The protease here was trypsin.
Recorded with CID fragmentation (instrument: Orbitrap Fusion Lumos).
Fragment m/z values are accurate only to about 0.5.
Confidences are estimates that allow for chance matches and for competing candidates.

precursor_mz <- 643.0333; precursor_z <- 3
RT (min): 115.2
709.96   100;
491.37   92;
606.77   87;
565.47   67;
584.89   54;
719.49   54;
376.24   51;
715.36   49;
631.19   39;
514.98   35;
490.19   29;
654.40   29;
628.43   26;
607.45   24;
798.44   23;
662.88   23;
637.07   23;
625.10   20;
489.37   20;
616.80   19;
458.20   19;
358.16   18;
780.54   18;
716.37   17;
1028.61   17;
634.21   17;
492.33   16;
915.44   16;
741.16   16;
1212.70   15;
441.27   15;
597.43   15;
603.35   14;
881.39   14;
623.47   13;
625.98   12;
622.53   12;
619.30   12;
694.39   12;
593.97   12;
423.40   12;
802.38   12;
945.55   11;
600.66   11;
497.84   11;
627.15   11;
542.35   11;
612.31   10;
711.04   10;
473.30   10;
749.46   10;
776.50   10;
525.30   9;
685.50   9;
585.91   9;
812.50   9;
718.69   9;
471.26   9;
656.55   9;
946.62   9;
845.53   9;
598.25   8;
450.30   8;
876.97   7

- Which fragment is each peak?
  490.19 is y3, 603.35 is y4, 945.55 is y7, 1212.70 is y10, 358.16 is b3, 715.36 is b4, 542.35 is b8 2+, 662.88 is b10 2+, 719.49 is b11 2+, 876.97 is b13 2+, 606.77 is y10 2+ or b9 2+, 812.50 is b5 or b12 2+, 637.07 is p-H2O 3+, 946.62 is y7 iso1

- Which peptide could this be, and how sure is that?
  DELK[TMT6plex]PAVTQLLWER (confident)

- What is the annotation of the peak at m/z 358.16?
  The peak at m/z 358.16 comes from b3, that is, the first 3 residues (DEL), charge 1+.

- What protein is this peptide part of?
  Condensin complex subunit 1 (NCAPD2, Q15021), residues 746 to 759.

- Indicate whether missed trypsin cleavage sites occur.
  There are none.

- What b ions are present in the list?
  b3, b4, b8, b10, b11 and b13.